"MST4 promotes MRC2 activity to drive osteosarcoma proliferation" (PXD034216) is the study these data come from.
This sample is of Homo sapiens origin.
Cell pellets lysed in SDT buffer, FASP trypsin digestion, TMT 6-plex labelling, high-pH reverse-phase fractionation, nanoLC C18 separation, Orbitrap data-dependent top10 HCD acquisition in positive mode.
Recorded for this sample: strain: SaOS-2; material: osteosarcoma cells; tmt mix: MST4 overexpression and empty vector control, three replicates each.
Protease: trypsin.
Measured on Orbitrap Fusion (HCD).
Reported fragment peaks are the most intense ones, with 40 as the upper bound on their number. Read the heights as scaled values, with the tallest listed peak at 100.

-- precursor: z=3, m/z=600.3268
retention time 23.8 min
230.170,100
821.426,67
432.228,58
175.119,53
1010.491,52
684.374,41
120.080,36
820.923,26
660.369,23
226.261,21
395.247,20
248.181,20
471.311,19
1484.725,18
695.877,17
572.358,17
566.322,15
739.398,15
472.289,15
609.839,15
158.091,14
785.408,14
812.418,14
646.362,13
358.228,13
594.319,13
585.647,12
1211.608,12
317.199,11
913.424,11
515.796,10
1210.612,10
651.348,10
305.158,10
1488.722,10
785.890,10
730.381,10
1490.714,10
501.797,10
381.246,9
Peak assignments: 120.080 [immonium F], 158.091 [y1-NH3], 175.119 [y1], 230.170 [tag ion], 305.158 [y2-NH3], 317.199 [b1], 395.247 [b3 2+], 432.228 [b2], 472.289 [b5 2+], 515.796 [b6 2+], 566.322 [b7 2+], 594.319 [precursor-H2O 3+], 609.839 [b8 2+], 651.348 [b9-H2O 2+], 660.369 [b9 2+], 684.374 [y11 2+], 695.877 [b10 2+], 730.381 [b11-H2O 2+], 739.398 [b11 2+], 913.424 [y9], 1010.491 [y10]
Hits:
1. (tmt)-SDK(tmt)PGSTSTASFR (99%)
Modified residues: a TMT 6/10/11-plex tag on the N-terminus and a TMT 6/10/11-plex tag on K3
Formula: C71[13C]8H129N19[15N]2O26
Matched intensity: 63%
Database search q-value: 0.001
Species: Homo sapiens
Precursor neutral mass: 1797.959 Da